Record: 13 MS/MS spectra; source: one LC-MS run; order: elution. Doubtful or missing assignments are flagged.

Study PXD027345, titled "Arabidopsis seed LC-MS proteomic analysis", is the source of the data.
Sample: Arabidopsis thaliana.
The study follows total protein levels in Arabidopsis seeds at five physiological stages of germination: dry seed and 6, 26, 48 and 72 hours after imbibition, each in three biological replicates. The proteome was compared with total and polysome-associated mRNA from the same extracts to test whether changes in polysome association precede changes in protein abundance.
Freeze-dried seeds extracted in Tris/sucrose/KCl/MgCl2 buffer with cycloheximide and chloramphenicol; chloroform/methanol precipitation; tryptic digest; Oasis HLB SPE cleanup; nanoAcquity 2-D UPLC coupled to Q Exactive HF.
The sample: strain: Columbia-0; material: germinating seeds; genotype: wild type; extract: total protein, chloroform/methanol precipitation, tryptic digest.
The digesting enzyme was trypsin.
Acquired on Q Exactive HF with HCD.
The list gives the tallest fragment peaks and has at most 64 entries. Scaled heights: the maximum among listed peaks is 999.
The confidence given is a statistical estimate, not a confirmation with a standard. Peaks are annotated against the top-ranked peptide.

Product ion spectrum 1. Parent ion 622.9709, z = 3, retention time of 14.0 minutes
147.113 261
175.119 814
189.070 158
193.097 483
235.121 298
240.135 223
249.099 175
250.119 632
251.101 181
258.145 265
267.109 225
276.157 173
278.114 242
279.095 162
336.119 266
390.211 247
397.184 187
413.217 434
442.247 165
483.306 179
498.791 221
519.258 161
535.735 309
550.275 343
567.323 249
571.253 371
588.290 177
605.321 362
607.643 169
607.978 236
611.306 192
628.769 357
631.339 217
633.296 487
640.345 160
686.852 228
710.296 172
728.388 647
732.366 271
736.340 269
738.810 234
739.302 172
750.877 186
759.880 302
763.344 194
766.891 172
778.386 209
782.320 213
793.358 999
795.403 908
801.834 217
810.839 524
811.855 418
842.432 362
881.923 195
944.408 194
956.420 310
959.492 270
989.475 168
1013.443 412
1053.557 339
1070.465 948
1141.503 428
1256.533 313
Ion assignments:
y1	175.119
y4	390.211
y5	519.258
y6	633.296
y7	732.366
y11^2	631.339
y13^2	759.880
y14^2	795.403
b2	278.114
y12-NH3^2	686.852
y13-H2O^2	750.877
a2	250.119
Proposed peptides:
- NYAEQTK[+57.0215]DKVNEGASR - very low
- NYAEQTKDK[+57.0215]VNEGASR - very low
- NYAEQTKD[+57.0215]KVNEGASR - very low
Observed mass: 1865.891 Da

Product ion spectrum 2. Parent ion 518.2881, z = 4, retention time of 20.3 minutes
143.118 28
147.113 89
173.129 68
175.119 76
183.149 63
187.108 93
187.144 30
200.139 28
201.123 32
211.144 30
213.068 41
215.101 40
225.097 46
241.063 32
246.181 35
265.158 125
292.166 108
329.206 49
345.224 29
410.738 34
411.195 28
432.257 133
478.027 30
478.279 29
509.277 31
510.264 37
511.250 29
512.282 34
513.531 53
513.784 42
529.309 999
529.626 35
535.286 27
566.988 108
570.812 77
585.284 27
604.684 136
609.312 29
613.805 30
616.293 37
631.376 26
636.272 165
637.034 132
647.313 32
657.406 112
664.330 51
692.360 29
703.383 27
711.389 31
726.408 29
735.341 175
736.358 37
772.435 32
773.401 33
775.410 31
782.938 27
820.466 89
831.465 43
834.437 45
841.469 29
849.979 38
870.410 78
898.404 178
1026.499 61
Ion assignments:
y1	147.113
y11^2	609.312
y15^2	849.979
y15^3	566.988
y16^3	604.684
y17^3	637.034
y17^4	478.027
b12^3	478.279
y15-NH3^2	841.469
parent-H2O^4	513.531
parent-NH3^4	513.784
Proposed peptides:
- C[+57.0215]PILIVRPPRETSTSNTK picked at isotope +1 - low
Observed mass: 2069.123 Da (M+1 peak)

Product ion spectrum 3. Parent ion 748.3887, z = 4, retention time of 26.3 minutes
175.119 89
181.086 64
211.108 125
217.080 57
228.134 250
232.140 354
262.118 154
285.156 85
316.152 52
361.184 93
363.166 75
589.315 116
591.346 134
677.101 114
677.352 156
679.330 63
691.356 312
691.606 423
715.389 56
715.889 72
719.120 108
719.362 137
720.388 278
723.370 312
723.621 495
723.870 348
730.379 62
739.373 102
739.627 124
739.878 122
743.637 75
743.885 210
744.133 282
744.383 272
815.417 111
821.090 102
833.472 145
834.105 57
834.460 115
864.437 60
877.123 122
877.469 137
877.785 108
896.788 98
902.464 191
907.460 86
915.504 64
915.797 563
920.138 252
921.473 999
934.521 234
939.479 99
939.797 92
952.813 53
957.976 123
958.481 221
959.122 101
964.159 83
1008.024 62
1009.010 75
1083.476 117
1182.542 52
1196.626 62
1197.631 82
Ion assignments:
y1	175.119
y2	232.140
y3	361.184
y17^3	679.330
y21^3	821.090
y23^3	902.464
y23^4	677.101
y24^3	921.473
y24^4	691.356
y25^3	964.159
y25^4	723.370
b2	228.134
b3	285.156
b22^3	834.105
b23^3	877.123
b24^3	920.138
b2-NH3	211.108
parent-H2O^4	743.637
parent-NH3^4	743.885
y23^4 iso1	677.352
y24^4 iso1	691.606
y25^4 iso1	723.621
y25^4 iso2	723.870
parent-NH3^4 iso1	744.133
parent-NH3^4 iso2	744.383
Proposed peptides:
- VQGPFGVIRPPLRGQRPQEEEEEEGR picked at isotope +1 - high
Bonds covered: 9 of 25
Observed mass: 2989.526 Da (M+1 peak)

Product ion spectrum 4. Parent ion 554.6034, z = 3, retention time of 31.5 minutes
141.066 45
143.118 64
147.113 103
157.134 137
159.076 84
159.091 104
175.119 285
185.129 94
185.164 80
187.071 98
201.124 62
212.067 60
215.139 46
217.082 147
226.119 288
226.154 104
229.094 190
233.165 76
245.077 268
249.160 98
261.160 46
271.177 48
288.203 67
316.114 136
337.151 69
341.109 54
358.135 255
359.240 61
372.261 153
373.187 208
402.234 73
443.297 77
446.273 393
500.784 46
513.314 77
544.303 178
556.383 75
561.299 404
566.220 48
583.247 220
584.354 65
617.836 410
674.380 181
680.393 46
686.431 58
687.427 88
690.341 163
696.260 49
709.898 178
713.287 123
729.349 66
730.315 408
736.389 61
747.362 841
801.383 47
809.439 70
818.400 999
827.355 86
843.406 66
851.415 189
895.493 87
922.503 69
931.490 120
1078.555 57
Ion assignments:
y1	175.119
y2	288.203
y3	359.240
y4	446.273
y5	561.299
y6	690.341
y7	747.362
y8	818.400
y9	931.490
y10	1078.555
b2	229.094
b3	358.135
b5	583.247
b6	730.315
b7	843.406
y2-NH3	271.177
y7-H2O	729.349
b2-NH3	212.067
b3-NH3	341.109
b5-NH3	566.220
b6-NH3	713.287
internal-SA-H2O	141.066
internal-LA-CO	157.134
internal-SA	159.076
internal-LA	185.129
internal-GE	187.071
internal-ED-CO	217.082
internal-PQ	226.119
internal-FL-CO	233.165
internal-ED	245.077
internal-FL	261.160
internal-PQF	373.187
Proposed peptides:
- NNEPQFLAGEDSALR picked at isotope +1 - very high
Bonds covered: 12 of 14
Observed mass: 1660.788 Da (M+1 peak)

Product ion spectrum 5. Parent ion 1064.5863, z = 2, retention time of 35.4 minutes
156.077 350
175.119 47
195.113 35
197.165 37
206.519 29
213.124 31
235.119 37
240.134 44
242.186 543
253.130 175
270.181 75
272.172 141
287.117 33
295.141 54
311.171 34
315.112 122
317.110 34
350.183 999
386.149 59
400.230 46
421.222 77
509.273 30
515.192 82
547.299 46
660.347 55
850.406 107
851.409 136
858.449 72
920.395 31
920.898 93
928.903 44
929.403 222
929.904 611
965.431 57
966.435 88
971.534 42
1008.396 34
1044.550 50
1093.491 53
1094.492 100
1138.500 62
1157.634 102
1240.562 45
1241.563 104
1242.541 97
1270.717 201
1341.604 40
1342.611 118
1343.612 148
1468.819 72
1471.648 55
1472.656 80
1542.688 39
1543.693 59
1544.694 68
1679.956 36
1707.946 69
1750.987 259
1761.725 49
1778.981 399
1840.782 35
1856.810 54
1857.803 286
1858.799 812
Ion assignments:
y1	156.077
y2	253.130
y3	350.183
y4	421.222
y7	660.347
y9	858.449
y10	971.534
b9	1044.550
b10	1157.634
b11	1270.717
b13	1468.819
b16	1707.946
b17	1778.981
y2-H2O	235.119
a16	1679.956
a17	1750.987
internal-PAA	240.134
internal-PAAA	311.171
internal-PTPAAA	509.273
Proposed peptides:
- FIEAQREAVILPTPAAAPPH - high
Bonds covered: 8 of 19
Observed mass: 2127.158 Da
Cleavage: one end was not made by the enzyme

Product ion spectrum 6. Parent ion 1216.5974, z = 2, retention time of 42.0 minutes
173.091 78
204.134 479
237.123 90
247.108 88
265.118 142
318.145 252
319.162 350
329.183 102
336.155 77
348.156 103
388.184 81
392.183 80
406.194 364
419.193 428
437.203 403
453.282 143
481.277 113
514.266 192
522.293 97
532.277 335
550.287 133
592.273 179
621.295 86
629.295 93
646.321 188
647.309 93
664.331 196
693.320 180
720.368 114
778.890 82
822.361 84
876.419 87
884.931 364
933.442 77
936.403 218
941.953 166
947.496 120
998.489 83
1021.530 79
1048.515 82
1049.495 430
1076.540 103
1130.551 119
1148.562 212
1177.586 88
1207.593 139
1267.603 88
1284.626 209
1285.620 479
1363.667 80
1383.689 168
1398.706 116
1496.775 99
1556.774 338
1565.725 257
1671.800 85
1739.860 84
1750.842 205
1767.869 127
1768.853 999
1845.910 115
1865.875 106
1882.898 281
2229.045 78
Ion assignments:
y2	204.134
y3	319.162
y4	406.194
y5	592.273
y6	693.320
y7	822.361
y8	936.403
y9	1049.495
y10	1148.562
y11	1285.620
y12	1398.706
y14	1556.774
y14^2	778.890
y15	1671.800
y16	1768.853
y16^2	884.931
y17	1882.898
y17^2	941.953
y18^2	998.489
y20^2	1130.551
b2	173.091
b3	336.155
b4	437.203
b5	550.287
b6	664.331
b8	876.419
b12	1284.626
b13	1383.689
b14	1496.775
b16	1739.860
b20	2229.045
y4-H2O	388.184
y16-H2O	1750.842
y17-NH3	1865.875
b3-H2O	318.145
b4-H2O	419.193
b5-H2O	532.277
b6-H2O	646.321
b6-NH3	647.309
b12-NH3	1267.603
b19-H2O^2	1048.515
a5	522.293
parent-H2O^2	1207.593
internal-TY-CO	237.123
internal-TY-H2O	247.108
internal-TY	265.118
internal-TLN	329.183
Proposed peptides:
- ATYTLNPDGTIHVLNETWSN[+0.9840]GK - very high
Bonds covered: 18 of 21
Observed mass: 2431.180 Da

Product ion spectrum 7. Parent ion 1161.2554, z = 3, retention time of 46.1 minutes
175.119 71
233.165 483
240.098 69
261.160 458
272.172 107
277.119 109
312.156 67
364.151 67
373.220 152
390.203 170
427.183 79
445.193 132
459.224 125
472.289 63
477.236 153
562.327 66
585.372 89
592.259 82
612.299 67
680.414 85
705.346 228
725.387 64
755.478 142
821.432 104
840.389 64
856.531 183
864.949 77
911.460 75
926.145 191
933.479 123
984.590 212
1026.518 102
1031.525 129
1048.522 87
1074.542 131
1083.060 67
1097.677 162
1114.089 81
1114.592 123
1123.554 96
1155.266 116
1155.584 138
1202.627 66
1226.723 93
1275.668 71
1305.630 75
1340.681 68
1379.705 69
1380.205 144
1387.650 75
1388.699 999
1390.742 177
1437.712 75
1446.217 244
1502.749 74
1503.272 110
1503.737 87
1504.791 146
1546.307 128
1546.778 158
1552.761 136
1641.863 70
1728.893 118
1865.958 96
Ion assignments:
y1	175.119
y2	272.172
y3	373.220
y4	472.289
y5	585.372
y7	755.478
y8	856.531
y9	984.590
y10	1097.677
y11	1226.723
y13	1504.791
y14	1641.863
y14^2	821.432
y15	1728.893
y15^2	864.949
y16	1865.958
y16^2	933.479
y17^2	1026.518
y18^2	1083.060
y21^2	1275.668
y23^2	1388.699
y24^2	1446.217
y25^2	1502.749
b2	261.160
b3	390.203
b4	477.236
b6	705.346
y18-NH3^2	1074.542
y20-NH3^2	1202.627
y23-H2O^2	1379.705
y23-NH3^2	1380.205
y24-NH3^2	1437.712
b4-H2O	459.224
a2	233.165
internal-FE	277.119
internal-FES	364.151
internal-ESLD	445.193
internal-PEEQK	612.299
internal-PEEQKL	725.387
Proposed peptides:
- LFESLDPEEQKLWHSHDYEIQTGLLVTPR picked at isotope +1 - very high
Bonds covered: 22 of 28
Observed mass: 3480.744 Da (M+1 peak)

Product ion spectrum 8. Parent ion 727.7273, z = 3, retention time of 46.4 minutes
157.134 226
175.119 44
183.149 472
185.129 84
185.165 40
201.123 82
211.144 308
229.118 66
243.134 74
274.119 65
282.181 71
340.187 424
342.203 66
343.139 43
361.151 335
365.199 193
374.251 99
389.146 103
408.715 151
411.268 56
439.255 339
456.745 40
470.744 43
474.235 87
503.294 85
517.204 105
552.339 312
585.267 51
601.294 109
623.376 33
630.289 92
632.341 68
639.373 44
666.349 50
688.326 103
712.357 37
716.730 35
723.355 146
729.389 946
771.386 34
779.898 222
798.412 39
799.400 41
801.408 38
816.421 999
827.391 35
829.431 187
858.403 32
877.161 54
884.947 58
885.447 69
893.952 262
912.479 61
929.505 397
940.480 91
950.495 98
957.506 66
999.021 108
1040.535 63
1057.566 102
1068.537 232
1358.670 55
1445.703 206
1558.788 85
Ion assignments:
y3	374.251
y4	503.294
y5	632.341
y6	729.389
y6^2	365.199
y7	816.421
y7^2	408.715
y8	929.505
y9	1057.566
y12	1358.670
y13	1445.703
y13^2	723.355
y14	1558.788
y14^2	779.898
y15^2	829.431
y16^2	893.952
y17^2	950.495
y18^2	999.021
y18^3	666.349
b2	185.129
b3	282.181
b6	623.376
y6-NH3	712.357
y7-H2O	798.412
y7-NH3	799.400
y8-NH3	912.479
y8-NH3^2	456.745
y9-NH3	1040.535
y14-NH3^2	771.386
y16-H2O^2	884.947
y16-NH3^2	885.447
a2	157.134
internal-LP-CO	183.149
internal-IS	201.123
internal-LP	211.144
internal-EV	229.118
internal-LE	243.134
internal-PLE	340.187
internal-LEV	342.203
internal-SN[-17.0265]GF	389.146
internal-PLEV	439.255
internal-PLEVI	552.339
internal-PLEVIS	639.373
Proposed peptides:
- ALPLEVISN[-17.0265]GFQISPEEARK - moderate
Observed mass: 2180.160 Da

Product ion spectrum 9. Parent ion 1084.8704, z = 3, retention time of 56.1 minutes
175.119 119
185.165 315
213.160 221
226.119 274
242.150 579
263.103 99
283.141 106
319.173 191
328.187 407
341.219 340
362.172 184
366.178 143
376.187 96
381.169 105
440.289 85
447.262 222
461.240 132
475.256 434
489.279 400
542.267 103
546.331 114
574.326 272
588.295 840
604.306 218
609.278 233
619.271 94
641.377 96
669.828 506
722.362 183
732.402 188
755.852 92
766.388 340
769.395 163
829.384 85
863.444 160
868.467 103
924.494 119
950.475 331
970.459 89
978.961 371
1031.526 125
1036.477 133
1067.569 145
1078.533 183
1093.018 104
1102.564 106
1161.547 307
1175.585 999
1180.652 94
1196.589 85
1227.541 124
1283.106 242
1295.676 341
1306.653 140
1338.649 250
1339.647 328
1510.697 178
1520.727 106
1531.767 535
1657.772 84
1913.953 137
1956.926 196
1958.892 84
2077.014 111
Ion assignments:
y1	175.119
y3	319.173
y5	489.279
y6	604.306
y7	732.402
y8	863.444
y9	950.475
y10	1078.533
y11	1175.585
y11^2	588.295
y12	1338.649
y12^2	669.828
y14	1510.697
y14^2	755.852
y15	1657.772
y15^2	829.384
y18	1956.926
y18^2	978.961
y19^2	1036.477
y20^2	1093.018
y21^2	1161.547
y23^2	1283.106
y24^2	1339.647
b2	213.160
b3	328.187
b4	475.256
b5	574.326
b9	1067.569
b10	1180.652
b11	1295.676
b17	1913.953
b18	2077.014
a2	185.165
a4	447.262
a5	546.331
internal-PQ	226.119
internal-DF	263.103
internal-DFV	362.172
internal-HLD	366.178
internal-LDF	376.187
internal-GWH	381.169
internal-PTTFGD	619.271
Proposed peptides:
- VLDFVIGWHLDPTTFGDYPQSMKDAVGSR picked at isotope +1 - very high
Bonds covered: 21 of 28
Observed mass: 3251.589 Da (M+1 peak)

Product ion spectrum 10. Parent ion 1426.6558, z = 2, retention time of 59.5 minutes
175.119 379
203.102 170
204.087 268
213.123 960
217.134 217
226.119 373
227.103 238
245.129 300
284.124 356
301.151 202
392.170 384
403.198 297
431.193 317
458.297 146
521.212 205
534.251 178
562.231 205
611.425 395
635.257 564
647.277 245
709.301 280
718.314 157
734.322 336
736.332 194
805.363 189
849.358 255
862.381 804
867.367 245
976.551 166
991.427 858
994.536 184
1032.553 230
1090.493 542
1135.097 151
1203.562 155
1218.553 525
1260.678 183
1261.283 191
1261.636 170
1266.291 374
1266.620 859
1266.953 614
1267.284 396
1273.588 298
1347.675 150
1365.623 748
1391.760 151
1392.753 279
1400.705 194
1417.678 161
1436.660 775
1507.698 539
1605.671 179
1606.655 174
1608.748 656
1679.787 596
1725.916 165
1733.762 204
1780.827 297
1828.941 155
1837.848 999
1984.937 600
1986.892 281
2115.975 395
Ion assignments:
y1	175.119
y3	392.170
y4	521.212
y5	635.257
y6	734.322
y7	805.363
y8	862.381
y9	991.427
y10	1090.493
y11	1218.553
y12	1365.623
y13	1436.660
y14	1507.698
y15	1608.748
y16	1679.787
y17	1780.827
y18	1837.848
y19	1984.937
y20	2115.975
y24^2	1273.588
b4	403.198
b7	736.332
b8	867.367
b7-H2O	718.314
b8-H2O	849.358
internal-FP-CO	217.134
internal-PE	227.103
internal-FP	245.129
internal-PEG	284.124
internal-FPEG	431.193
internal-PEGFM	562.231
internal-PEGFMF	709.301
Proposed peptides:
- ASFPEGFMFGTATAAFQVEGAVNEGC[+57.0215]R picked at isotope +1 - very high
Bonds covered: 21 of 26
Observed mass: 2851.297 Da (M+1 peak)

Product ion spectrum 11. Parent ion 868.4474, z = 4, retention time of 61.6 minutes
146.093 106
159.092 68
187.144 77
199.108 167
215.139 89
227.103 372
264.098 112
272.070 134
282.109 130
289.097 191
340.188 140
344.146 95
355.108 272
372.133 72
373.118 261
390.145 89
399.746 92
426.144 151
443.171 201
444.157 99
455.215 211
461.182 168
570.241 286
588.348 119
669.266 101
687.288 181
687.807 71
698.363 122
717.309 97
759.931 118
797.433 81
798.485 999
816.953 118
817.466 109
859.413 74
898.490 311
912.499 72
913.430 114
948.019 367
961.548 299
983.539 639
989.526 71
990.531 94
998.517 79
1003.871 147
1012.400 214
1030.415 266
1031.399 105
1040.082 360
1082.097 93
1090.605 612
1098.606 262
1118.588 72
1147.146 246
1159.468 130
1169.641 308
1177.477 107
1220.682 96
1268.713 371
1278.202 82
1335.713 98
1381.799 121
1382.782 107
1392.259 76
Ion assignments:
y5	588.348
y7	798.485
y7^2	399.746
y8	961.548
y9	1098.606
y10	1169.641
y11	1268.713
y12	1381.799
y13^2	759.931
y14^2	816.953
y15^2	898.490
y16^2	948.019
y17^2	983.539
y18^2	1040.082
y19^2	1090.605
y20^2	1147.146
y21^2	1220.682
y22^2	1278.202
y23^2	1335.713
y24^2	1392.259
y26^3	1003.871
b2	289.097
b3	390.145
b4	461.182
b9	1030.415
b10	1177.477
y19-NH3^2	1082.097
b2-NH3	272.070
b3-H2O	372.133
b3-NH3	373.118
b4-H2O	443.171
b4-NH3	444.157
b6-H2O	669.266
b9-H2O	1012.400
b10-H2O	1159.468
internal-LT-CO	187.144
internal-PE-CO	199.108
internal-LT	215.139
internal-PE	227.103
internal-PEL	340.188
internal-LDD	344.146
internal-PELD	455.215
internal-PELDD	570.241
internal-PELDDF	717.309
Proposed peptides:
- QC[+57.0215]TAPELDDFLTLAVYNHIVAHYPINVSRL picked at isotope +1 - very high
Bonds covered: 22 of 29
Observed mass: 3469.760 Da (M+1 peak)

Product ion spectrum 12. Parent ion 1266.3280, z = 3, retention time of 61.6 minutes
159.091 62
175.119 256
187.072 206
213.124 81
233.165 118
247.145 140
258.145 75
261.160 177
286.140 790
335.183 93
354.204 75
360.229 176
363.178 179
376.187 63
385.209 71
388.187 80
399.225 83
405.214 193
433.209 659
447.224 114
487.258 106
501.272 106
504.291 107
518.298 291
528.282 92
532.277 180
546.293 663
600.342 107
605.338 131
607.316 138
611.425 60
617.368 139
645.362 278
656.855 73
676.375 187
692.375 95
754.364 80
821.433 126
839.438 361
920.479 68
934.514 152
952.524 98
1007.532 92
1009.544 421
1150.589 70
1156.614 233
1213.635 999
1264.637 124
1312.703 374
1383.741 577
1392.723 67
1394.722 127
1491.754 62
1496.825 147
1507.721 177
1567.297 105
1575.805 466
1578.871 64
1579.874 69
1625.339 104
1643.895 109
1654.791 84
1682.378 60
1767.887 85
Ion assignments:
y1	175.119
y4	504.291
y5	605.338
y6	676.375
y7	839.438
y8	952.524
y9	1009.544
y10	1156.614
y11	1213.635
y11^2	607.316
y12	1312.703
y12^2	656.855
y13	1383.741
y13^2	692.375
y14	1496.825
y15	1643.895
y25^2	1394.722
y27^2	1491.754
y29^2	1575.805
y30^2	1625.339
b2	187.072
b3	286.140
b4	433.209
b5	546.293
b6	645.362
b10	1007.532
b15	1578.871
y7-H2O	821.433
y8-H2O	934.514
y29-NH3^2	1567.297
b5-H2O	528.282
a3	258.145
a4	405.214
a5	518.298
a6	617.368
internal-FI-CO	233.165
internal-VF	247.145
internal-FI	261.160
internal-VFI	360.229
internal-PAGH	363.178
internal-EVF	376.187
internal-DFIA	447.224
b15 iso1	1579.874
Proposed peptides:
- GEVFIVPAGHPFTILSQDQDFIAVGFGIYATNSKR picked at isotope +2 - very high
Bonds covered: 21 of 34
Observed mass: 3795.962 Da (M+2 peak)

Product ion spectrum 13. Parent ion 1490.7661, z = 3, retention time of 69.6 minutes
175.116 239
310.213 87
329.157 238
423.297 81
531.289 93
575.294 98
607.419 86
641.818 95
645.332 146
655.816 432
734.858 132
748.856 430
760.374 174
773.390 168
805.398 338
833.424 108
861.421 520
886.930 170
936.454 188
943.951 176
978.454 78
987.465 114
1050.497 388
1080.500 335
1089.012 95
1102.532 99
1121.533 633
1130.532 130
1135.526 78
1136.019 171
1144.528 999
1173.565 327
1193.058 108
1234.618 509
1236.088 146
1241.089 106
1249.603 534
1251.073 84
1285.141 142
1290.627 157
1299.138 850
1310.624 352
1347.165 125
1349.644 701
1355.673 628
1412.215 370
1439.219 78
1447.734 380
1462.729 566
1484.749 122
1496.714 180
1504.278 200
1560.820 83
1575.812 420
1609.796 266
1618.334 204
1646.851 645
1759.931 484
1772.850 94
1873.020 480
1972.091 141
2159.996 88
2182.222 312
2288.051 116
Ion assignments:
y4	531.289
y5	645.332
y6	773.390
y7	936.454
y8	1050.497
y9	1121.533
y10	1234.618
y11	1349.644
y12	1462.729
y13	1575.812
y14	1646.851
y15	1759.931
y16	1873.020
y17	1972.091
y19	2182.222
b3	329.157
b5	575.294
b7	760.374
b8	861.421
b11	1102.532
b12	1173.565
b13	1310.624
b13^2	655.816
b14	1496.714
b14^2	748.856
b15	1609.796
b15^2	805.398
b16	1772.850
b16^2	886.930
b17^2	943.951
b18^2	987.465
b20	2159.996
b20^2	1080.500
b21	2288.051
b21^2	1144.528
b22^2	1193.058
b23^2	1249.603
b24^2	1299.138
b25^2	1355.673
b26^2	1412.215
b27^2	1447.734
b28^2	1504.278
b29^2	1560.820
b30^2	1618.334
b18-H2O^2	978.454
b21-H2O^2	1135.526
b21-NH3^2	1136.019
b23-NH3^2	1241.089
b24-NH3^2	1290.627
b25-NH3^2	1347.165
b27-NH3^2	1439.219
a8	833.424
parent-NH3^3	1484.749
internal-PLV	310.213
internal-PLVI	423.297
internal-PLVIIA	607.419
Proposed peptides:
- RGDVFANTPGSAHWIYNSGEQPLVIIALLDIANYQNQLDR picked at isotope +1 - very high
Bonds covered: 29 of 39
Observed mass: 4469.276 Da (M+1 peak)